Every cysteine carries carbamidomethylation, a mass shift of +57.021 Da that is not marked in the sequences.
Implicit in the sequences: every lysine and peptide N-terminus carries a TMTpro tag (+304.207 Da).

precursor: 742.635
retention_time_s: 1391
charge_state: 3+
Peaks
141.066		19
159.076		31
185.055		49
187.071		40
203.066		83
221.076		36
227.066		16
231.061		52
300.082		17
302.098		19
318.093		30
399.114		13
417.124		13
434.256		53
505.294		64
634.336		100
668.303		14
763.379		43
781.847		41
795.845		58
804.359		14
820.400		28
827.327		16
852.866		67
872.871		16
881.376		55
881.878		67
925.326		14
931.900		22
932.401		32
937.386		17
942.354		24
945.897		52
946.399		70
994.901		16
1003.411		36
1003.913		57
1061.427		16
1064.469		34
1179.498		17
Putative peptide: EAEEGEDDRDS[-18.0106]ANGEDDS
Match confidence: 0.80
Also possible: EAEEGEDDRD[-18.0106]SANGEDDS (prob. 0.05)
Same sequence; the site is what is uncertain.
Organism: Homo sapiens
Fragment matches for the first candidate:
221.076: y2
434.256: b1
505.294: b2
634.336: b3
763.379: b4
820.400: b5
1064.469: b7
1179.498: b8
668.303: b9^2
795.845: b12^2
852.866: b13^2
881.376: b14^2
945.897: b15^2
1003.411: b16^2
203.066: y2-H2O
318.093: y3-H2O
872.871: b14-NH3^2
937.386: b15-NH3^2
994.901: b16-NH3^2
141.066: internal S[-18.0106]A
159.076: internal EG-CO
185.055: internal DS[-18.0106]
187.071: internal EG
231.061: internal DD
302.098: internal GED
417.124: internal GEDD
881.878: b14^2 isotope
946.399: b15^2 isotope
1003.913: b16^2 isotope

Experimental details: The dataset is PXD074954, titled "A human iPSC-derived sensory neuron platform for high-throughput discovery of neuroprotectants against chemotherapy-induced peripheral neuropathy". Sample organism: Homo sapiens. Recorded for this sample: run type: fraction series; extract: Fe-NTA phosphopeptide enrichment; fraction: 13. Peptides were produced with trypsin as the protease. Peptides were fragmented with HCD and the spectra were recorded on Orbitrap Ascend.